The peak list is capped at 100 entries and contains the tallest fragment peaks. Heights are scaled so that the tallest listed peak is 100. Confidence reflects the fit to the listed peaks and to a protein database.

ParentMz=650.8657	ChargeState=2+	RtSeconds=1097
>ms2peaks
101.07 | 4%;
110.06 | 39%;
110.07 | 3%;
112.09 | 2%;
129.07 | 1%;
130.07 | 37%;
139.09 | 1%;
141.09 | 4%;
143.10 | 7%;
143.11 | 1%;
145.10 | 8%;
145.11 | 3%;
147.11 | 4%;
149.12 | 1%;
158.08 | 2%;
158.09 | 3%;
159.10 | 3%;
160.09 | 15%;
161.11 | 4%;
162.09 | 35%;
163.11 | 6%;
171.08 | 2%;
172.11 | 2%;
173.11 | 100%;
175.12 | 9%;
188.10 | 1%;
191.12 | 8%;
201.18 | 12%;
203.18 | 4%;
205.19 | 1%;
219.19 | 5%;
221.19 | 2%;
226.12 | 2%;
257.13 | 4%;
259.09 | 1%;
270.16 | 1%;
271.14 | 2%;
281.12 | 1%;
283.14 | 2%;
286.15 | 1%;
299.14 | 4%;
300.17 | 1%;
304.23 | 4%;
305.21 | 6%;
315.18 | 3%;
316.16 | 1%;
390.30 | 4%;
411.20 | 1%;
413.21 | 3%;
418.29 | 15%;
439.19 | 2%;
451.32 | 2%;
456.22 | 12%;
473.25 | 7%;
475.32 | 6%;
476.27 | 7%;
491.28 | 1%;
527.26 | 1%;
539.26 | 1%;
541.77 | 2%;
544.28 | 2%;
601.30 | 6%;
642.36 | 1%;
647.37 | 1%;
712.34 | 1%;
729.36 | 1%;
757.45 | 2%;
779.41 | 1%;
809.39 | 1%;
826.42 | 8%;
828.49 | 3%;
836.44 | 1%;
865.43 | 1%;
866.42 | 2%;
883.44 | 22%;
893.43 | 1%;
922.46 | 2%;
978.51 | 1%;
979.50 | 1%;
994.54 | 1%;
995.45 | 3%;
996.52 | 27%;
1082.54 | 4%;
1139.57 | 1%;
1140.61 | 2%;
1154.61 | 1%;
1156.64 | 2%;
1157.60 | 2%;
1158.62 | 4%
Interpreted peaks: y1+ +R = 175.12, y4+ +P[+15.9949]GQ = 473.25, y5+ +A = 544.28, y6+ +G = 601.30, y7+ +Q = 729.36, y8+ +P = 826.42, y9+ +G = 883.44, b1+ +[+304.2054]-L = 418.29, b2+ +G = 475.32, b5+ +PQG = 757.45, b6+ +A = 828.49, y1-NH3+ = 158.09, y2-NH3+ = 286.15, y4-NH3+ = 456.22, y5-NH3+ = 527.26, y7-NH3+ = 712.34, y8-NH3+ = 809.39, y9-NH3+ = 866.42, a1+ = 390.30, precursor-NH3++ = 642.36, internal GPQ = 283.14, internal P[+15.9949]GQ = 299.14, imm Q = 101.07, imm R-NH3 = 112.09
Suggested sequence: [+304.2054]-LGPQGAP[+15.9949]GQR (leaning, 75%)
Neutral mass: 1299.717 Da

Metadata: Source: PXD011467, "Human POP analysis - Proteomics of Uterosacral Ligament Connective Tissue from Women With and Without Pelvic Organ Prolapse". The specimen is from Homo sapiens. Sample conditions: material: uterosacral ligament connective tissue. The peptides come from proteins digested with trypsin. Analysis was carried out on Q Exactive.